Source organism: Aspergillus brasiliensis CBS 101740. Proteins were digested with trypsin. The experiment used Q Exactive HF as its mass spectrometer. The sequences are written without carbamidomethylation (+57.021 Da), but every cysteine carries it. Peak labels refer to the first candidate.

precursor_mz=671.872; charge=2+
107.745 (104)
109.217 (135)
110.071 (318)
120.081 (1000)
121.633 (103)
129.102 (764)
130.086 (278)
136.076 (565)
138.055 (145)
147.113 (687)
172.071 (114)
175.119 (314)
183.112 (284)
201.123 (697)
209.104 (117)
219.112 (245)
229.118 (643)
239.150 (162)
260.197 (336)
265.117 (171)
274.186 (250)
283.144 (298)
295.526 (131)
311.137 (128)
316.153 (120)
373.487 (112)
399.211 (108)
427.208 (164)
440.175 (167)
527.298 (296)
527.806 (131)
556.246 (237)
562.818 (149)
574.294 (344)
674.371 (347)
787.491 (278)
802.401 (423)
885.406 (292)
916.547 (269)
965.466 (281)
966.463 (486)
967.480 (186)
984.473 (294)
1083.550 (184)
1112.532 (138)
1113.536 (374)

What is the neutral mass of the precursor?
Subtract 1.00728 from the m/z and multiply the result by 2: 1341.729 Da.

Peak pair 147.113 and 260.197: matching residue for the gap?
The step is 113.084; leucine or isoleucine (L/I) has residue mass 113.084 and matches it.

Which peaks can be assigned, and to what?
147.113 y1 +K, 260.197 y2 +L, 787.491 y7, 916.547 y8 +E, 527.298 y9²⁺ +H, 562.818 y10²⁺ +A, 219.112 b2 +FA, 427.208 b4 +AH, 556.246 b5 +E, 885.406 b8 +LSE, 984.473 b9 +V, 1083.550 b10 +V, 129.102 y1-H2O, 130.086 y1-NH3, 966.463 b9-H2O, 399.211 a4, 183.112 int LS-H2O, 201.123 int LS, 209.104 int AH, 110.071 imm. H, 120.081 imm. F

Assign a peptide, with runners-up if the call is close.
FAAHELSEVVLK
Conf.: 0.99
Not ruled out: n/a
Probable second peptide in the scan: EVFYEVNGEVR, 2+, precursor 670.83. Ions: 175.119 y1, 229.118 b2, 274.186 y2, 574.294 y5, 802.401 y7, 965.466 y8, 1112.532 y9